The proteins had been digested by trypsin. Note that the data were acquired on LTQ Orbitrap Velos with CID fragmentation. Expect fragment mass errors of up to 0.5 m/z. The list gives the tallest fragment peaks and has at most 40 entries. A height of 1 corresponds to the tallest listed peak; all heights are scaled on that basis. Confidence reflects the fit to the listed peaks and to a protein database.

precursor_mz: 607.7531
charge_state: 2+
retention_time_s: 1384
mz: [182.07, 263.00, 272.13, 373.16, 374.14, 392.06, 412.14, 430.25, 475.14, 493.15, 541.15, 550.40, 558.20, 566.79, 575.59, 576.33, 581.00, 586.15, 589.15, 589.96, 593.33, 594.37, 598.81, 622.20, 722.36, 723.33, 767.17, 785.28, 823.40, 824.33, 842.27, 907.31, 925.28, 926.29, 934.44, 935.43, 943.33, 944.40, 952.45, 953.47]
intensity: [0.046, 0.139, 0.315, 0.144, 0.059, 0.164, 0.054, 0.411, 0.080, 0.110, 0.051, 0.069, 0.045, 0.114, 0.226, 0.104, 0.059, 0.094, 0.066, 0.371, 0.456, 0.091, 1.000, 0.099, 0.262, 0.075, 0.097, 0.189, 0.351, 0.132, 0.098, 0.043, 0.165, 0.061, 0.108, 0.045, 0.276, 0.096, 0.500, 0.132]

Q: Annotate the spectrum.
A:
* 272.13 = y2 +PR
* 373.16 = y3 +T
* 430.25 = y4 +G
* 593.33 = y5 +Y
* 722.36 = y6 +E
* 823.40 = y7 +T
* 952.45 = y8 +E
* 550.40 = y9^2 +M[Oxidation]
* 263.00 = b2 +DM[Oxidation]
* 392.06 = b3 +E
* 493.15 = b4 +T
* 622.20 = b5 +E
* 785.28 = b6 +Y
* 842.27 = b7 +G
* 943.33 = b8 +T
* 576.33 = y5-17
* 934.44 = y8-18
* 541.15 = y9-18^2
* 475.14 = b4-18
* 767.17 = b6-18
* 925.28 = b8-18
* 598.81 = precursor-18^2
* 594.37 = y5 M+1
* 723.33 = y6 M+1
* 824.33 = y7 M+1
* 926.29 = b8-18 M+1
* 944.40 = b8 M+1
* 953.47 = y8 M+1

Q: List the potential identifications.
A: DM[Oxidation]ETEYGTPR
Chance of being right: 0.99

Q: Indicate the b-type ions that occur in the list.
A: b2, b3, b4, b5, b6, b7 and b8.

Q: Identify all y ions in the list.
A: y2, y3, y4, y5, y6, y7, y8 and y9.

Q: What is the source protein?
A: Adenylate kinase (adk, A0A558G9H6), residues 42 to 51.

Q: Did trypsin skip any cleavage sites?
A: There are none.